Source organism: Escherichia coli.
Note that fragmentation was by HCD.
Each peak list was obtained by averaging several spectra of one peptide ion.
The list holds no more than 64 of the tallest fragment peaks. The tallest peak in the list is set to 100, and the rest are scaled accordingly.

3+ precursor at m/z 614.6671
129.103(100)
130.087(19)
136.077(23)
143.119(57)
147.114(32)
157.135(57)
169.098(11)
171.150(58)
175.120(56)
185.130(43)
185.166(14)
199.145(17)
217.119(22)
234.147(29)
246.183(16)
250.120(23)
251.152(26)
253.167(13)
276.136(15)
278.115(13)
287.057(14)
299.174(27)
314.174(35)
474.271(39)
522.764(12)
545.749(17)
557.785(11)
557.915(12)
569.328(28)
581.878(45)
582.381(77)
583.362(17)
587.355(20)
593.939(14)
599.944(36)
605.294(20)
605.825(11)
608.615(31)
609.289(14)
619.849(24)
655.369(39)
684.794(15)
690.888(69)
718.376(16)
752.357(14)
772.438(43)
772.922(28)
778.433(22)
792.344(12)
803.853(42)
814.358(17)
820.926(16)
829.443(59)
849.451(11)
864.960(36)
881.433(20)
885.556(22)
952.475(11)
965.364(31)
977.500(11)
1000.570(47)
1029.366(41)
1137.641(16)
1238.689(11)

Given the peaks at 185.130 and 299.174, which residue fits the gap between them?
Delta = 114.044; match: asparagine (N) (residue mass 114.043).

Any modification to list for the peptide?
The answer is no.

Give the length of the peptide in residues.
17 residues.

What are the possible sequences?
{"LANYAATHDIGKLGIER": "almost certain"}

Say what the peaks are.
* 690.888 = y13^2+
* 829.443 = y15^2+
* 157.135 = a2
* 175.120 = y1
* 185.130 = b2
* 655.369 = y12^2+
* 474.271 = y4
* 864.960 = y16^2+
* 569.328 = y10^2+
* 299.174 = b3
* 619.849 = y11^2+
* 136.077 = Imm-Y
* 885.556 = y8
* 587.355 = y5
* 820.926 = y15-NH3^2+
* 1137.641 = y10
* 1238.689 = y11

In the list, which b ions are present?
b2 and b3.

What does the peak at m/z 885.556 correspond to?
m/z 885.556 = y8; the last 8 residues (IGKLGIER), charge 1+.